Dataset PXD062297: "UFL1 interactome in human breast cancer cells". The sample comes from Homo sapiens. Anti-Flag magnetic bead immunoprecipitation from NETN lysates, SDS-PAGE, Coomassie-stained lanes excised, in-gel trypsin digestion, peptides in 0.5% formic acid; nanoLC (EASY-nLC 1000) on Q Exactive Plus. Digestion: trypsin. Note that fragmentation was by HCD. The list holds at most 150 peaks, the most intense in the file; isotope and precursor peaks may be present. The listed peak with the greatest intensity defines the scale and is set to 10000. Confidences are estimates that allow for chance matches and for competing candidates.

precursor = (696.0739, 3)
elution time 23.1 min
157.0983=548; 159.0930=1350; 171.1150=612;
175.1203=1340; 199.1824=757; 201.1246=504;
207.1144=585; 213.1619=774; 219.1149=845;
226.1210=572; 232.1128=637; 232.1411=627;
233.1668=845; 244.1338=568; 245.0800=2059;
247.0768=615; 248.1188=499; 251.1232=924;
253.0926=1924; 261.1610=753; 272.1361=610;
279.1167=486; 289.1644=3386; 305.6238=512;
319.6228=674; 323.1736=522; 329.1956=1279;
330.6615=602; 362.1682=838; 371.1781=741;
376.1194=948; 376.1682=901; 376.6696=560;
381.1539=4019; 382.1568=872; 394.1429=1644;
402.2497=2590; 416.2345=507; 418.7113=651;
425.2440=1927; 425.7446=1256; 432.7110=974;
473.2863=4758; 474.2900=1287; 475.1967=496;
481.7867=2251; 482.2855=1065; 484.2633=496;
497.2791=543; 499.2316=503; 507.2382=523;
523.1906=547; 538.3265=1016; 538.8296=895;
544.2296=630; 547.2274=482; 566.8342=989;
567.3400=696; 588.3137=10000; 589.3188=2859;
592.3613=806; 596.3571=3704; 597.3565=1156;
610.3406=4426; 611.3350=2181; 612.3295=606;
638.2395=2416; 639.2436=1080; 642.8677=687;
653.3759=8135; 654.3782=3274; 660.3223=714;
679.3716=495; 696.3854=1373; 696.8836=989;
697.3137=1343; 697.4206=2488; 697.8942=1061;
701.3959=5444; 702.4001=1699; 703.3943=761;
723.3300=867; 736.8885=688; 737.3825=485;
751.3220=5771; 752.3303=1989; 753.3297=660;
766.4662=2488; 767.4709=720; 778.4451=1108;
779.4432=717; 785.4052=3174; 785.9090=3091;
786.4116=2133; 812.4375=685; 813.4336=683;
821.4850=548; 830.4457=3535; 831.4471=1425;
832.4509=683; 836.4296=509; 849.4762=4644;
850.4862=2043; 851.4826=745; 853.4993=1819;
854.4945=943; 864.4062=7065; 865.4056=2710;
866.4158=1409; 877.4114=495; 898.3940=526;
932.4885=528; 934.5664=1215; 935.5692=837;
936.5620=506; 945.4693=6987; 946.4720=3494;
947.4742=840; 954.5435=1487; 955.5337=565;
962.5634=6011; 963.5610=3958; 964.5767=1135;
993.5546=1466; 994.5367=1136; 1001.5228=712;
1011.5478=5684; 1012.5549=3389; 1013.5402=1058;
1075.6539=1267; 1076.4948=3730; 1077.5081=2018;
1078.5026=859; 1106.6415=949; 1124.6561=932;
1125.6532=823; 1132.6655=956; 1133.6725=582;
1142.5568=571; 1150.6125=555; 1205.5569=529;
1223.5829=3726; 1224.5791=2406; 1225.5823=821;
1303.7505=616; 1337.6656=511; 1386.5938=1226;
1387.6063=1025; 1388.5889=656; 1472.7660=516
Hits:
- RPPALGWALLGTSLGPGLGPR | firm
Mods: none; Mass error: +7.3 ppm; Intensity explained: 33%; Bonds covered: 12 of 20; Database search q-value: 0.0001; Protein match: Peroxisomal ATPase PEX6 (PEX6, Q13608); Residues: 99-119
Labelled peaks: 653.3759 = y7; 962.5634 = b9; 1011.5478 = y11; 849.4762 = b8; 963.5610 = b9+i; 596.3571 = y6; 1012.5549 = y11+i; 654.3782 = y7+i; 766.4662 = y8; 481.7867 = b9^2; 850.4862 = b8+i; 425.2440 = b8^2; 853.4993 = y9; 954.5435 = y10; 993.5546 = y11-H2O; 159.0930 = W immonium; 175.1203 = y1; 329.1956 = y3; 1075.6539 = b10; 425.7446 = b8^2+i; 934.5664 = a9; 597.3565 = y6+i; 994.5367 = y11-NH3; 778.4451 = b7; 482.2855 = b9^2+i; 538.3265 = b10^2; 566.8342 = b11^2; 1132.6655 = b11; 1106.6415 = y12-H2O; 1124.6561 = y12; 538.8296 = b10^2+i; 935.5692 = a9+i; 1125.6532 = y12+i; 592.3613 = b6; 851.4826 = b8+2i; 767.4709 = y8+i; 779.4432 = b7+i; 567.3400 = b11^2+i; 1303.7505 = b13-NH3; 1133.6725 = b11+i; 821.4850 = a8; 497.2791 = y11-H2O^2; 416.2345 = b8-H2O^2
Likely interfering peptide: DHQPC[Carbamidomethyl]IIFMDEIDAIGGR/3 at m/z 696.33, with 232.1411 = y2; 289.1644 = y3; 381.1539 = b3; 402.2497 = y4; 473.2863 = y5; 588.3137 = y6; 638.2395 = b5; 701.3959 = y7; 751.3220 = b6; 830.4457 = y8; 864.4062 = b7; 945.4693 = y9; 1223.5829 = y11; 1386.5938 = b11